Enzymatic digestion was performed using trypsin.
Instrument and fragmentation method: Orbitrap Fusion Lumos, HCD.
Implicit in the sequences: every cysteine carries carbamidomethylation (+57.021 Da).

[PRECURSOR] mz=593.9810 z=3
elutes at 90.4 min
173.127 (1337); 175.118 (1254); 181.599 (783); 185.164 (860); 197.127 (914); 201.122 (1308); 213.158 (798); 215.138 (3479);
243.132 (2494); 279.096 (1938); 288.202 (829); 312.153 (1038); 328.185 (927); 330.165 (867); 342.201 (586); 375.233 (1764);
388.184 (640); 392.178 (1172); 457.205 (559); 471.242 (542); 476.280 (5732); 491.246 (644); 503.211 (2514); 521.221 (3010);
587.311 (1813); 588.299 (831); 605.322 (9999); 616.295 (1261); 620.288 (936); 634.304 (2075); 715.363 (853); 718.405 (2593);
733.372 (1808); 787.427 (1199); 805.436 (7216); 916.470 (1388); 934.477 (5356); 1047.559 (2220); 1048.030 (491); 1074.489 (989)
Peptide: EIYDIVLESLETSLR 99%
Chemical formula: C79H130N18O28 | Calculated mass: 1778.9302 Da | Precursor neutral mass: 1778.921 Da
Fragment annotation:
- 175.118: y1
- 288.202: y2
- 375.233: y3
- 476.280: y4
- 605.322: y5
- 718.405: y6
- 805.436: y7
- 934.477: y8
- 1047.559: y9
- 243.132: b2
- 521.221: b4
- 634.304: b5
- 733.372: b6
- 587.311: y5-H2O
- 787.427: y7-H2O
- 916.470: y8-H2O
- 388.184: b3-H2O
- 503.211: b4-H2O
- 616.295: b5-H2O
- 715.363: b6-H2O
- 215.138: a2
- 588.299: prec-NH3^3
- 173.127: int. SL-CO
- 185.164: int. IV-CO
- 201.122: int. SL
- 213.158: int. IV
- 279.096: int. YD
- 312.153: int. LES-H2O
- 328.185: int. DIV
- 330.165: int. LES
- 342.201: int. VLE
- 392.178: int. IYD
- 491.246: int. YDIV